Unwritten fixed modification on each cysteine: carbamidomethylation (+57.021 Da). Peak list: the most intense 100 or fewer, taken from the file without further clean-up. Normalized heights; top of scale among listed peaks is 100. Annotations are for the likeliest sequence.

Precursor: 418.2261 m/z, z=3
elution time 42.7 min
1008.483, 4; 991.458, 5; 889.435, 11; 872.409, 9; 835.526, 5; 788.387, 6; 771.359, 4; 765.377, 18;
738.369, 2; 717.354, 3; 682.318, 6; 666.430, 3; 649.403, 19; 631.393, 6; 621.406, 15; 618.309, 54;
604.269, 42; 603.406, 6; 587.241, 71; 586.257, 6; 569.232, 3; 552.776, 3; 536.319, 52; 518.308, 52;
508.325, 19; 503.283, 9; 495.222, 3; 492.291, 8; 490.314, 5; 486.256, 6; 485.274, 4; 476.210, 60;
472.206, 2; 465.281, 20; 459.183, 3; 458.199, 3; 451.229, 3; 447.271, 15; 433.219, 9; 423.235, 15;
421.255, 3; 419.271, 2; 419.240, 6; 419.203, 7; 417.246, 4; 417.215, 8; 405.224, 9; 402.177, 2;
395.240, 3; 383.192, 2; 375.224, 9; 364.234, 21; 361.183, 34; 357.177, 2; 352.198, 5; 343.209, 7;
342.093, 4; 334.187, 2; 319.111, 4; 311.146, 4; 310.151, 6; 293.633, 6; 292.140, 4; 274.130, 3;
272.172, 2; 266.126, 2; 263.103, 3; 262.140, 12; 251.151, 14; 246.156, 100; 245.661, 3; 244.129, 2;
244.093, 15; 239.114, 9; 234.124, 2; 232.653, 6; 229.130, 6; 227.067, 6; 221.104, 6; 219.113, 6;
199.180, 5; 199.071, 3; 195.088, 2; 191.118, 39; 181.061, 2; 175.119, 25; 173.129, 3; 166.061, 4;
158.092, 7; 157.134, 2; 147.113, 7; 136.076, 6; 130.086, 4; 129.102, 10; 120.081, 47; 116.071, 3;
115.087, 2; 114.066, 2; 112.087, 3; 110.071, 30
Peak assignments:
| m/z | ion |
|---|---|
| 175.119 | y1+ +R |
| 246.156 | y2+ +A |
| 361.183 | y3+ +D |
| 476.210 | y4+ +D |
| 604.269 | y5+ +Q |
| 717.354 | y6+ +L |
| 788.387 | y7+ +A |
| 889.435 | y8+ +T |
| 364.234 | b3+ +IIH |
| 465.281 | b4+ +T |
| 536.319 | b5+ +A |
| 649.403 | b6+ +L |
| 158.092 | y1-NH3+ |
| 229.130 | y2-NH3+ |
| 458.199 | y4-H2O+ |
| 459.183 | y4-NH3+ |
| 586.257 | y5-H2O+ |
| 587.241 | y5-NH3+ |
| 293.633 | y5-H2O++ |
| 771.359 | y7-NH3+ |
| 872.409 | y8-NH3+ |
| 1008.483 | y9-H2O+ |
| 447.271 | b4-H2O+ |
| 518.308 | b5-H2O+ |
| 631.393 | b6-H2O+ |
| 199.180 | a2+ |
| 508.325 | a5+ |
| 621.406 | a6+ |
| 221.104 | int HT-H2O |
| 239.114 | int HT |
| 244.093 | int QD |
| 251.151 | int IH |
| 292.140 | int HTA-H2O |
| 310.151 | int HTA |
| 334.187 | int IHT-H2O |
| 352.198 | int IHT |
| 357.177 | int LQD |
| 423.235 | int IHTA |
| 472.206 | int LQDD |
| 110.071 | immonium H |
| 112.087 | immonium R-NH3 |
Putative peptide: IIHTALQDDAR
Match confidence: 98%
Calculated monoisotopic mass: 1251.6571 Da; Mass error: -0.5 ppm; Intensity explained: 64%; Bonds covered: 8 of 10; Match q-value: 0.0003

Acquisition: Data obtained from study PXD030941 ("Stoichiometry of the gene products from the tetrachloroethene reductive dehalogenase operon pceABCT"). The protein sample was treated with trypsin for digestion. Run on Orbitrap Exploris 480.